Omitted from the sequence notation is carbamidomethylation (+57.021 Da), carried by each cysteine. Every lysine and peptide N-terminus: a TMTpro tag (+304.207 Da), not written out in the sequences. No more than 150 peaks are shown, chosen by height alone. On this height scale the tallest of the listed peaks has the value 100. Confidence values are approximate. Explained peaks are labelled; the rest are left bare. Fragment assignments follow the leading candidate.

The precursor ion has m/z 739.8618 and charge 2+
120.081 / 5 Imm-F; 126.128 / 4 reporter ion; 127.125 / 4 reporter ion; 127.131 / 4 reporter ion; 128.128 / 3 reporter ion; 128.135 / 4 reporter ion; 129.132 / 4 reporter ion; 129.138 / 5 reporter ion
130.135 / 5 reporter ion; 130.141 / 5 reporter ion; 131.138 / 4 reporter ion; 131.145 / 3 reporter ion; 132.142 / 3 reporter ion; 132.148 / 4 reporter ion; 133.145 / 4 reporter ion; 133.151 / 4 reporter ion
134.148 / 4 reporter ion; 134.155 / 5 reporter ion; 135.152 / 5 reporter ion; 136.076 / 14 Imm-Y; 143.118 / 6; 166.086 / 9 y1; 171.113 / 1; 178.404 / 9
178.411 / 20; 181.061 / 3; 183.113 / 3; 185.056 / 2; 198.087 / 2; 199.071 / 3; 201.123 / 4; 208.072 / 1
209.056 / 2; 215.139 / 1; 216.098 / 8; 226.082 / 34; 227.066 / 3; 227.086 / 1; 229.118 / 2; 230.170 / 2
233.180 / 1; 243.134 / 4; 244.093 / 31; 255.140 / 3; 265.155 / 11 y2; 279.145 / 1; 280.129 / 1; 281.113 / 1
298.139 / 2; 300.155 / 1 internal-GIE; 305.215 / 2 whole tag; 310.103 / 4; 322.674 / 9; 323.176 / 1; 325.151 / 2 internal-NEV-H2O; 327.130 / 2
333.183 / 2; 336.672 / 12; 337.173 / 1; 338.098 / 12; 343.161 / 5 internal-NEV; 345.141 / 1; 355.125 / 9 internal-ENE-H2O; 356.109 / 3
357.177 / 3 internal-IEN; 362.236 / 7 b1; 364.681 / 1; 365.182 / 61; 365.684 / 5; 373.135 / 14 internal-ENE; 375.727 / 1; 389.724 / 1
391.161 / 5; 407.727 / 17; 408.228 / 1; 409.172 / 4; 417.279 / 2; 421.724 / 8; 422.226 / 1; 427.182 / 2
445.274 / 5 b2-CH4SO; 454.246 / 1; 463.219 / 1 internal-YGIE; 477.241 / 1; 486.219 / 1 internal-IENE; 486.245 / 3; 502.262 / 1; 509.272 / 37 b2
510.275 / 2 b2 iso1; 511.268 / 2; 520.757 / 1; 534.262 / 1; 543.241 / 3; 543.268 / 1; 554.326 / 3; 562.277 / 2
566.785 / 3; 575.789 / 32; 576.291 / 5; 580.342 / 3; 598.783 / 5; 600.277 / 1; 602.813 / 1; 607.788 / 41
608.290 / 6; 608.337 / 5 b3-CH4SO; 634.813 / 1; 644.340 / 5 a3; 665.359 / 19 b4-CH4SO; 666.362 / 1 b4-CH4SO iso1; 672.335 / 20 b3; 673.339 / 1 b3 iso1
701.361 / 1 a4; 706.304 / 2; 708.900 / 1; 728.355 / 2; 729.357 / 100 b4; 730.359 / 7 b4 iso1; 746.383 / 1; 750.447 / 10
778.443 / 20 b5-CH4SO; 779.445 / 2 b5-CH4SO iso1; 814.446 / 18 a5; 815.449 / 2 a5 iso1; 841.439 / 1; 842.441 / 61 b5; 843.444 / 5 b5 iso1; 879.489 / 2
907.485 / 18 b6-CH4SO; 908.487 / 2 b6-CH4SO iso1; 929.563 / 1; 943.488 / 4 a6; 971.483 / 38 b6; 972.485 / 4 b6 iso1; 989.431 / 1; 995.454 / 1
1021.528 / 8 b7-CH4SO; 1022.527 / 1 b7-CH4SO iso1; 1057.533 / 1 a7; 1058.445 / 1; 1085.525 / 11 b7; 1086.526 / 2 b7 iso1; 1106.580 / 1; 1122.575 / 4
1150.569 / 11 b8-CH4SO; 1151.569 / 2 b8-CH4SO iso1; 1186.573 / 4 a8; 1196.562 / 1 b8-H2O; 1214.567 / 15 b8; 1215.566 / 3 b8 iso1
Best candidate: GM(ox)YGIENEVF - 99%
Modifications: oxidation on M2; Chemical formula: C60[13C]7H100N12[15N]2O21S; Backbone bonds with an ion: 9 of 9; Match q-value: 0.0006; Source protein: L-lactate dehydrogenase B chain (LDHB, P07195); Location: 280-289; Measured neutral mass: 1477.709 Da; Order taken from the database: none

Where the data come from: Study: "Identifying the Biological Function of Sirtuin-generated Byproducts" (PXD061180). The sample was prepared from Homo sapiens. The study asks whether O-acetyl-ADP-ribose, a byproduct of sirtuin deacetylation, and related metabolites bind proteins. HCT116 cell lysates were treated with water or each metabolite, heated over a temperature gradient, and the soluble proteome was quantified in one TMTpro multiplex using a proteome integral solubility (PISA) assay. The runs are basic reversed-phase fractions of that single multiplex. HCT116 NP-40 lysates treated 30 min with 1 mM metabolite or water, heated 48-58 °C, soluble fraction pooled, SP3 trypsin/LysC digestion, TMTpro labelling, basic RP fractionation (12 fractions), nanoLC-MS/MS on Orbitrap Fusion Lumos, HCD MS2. Sample details: strain: HCT116; material: cell lysate; extract: soluble fraction after 48-58 °C heat gradient; multiplexed treatments: water control, O-acetyl-ADP-ribose, ADP-ribose, nicotinamide, NAD, AMP (1 mM each). The proteins were cleaved with trypsin. Setup: Orbitrap Fusion Lumos, HCD.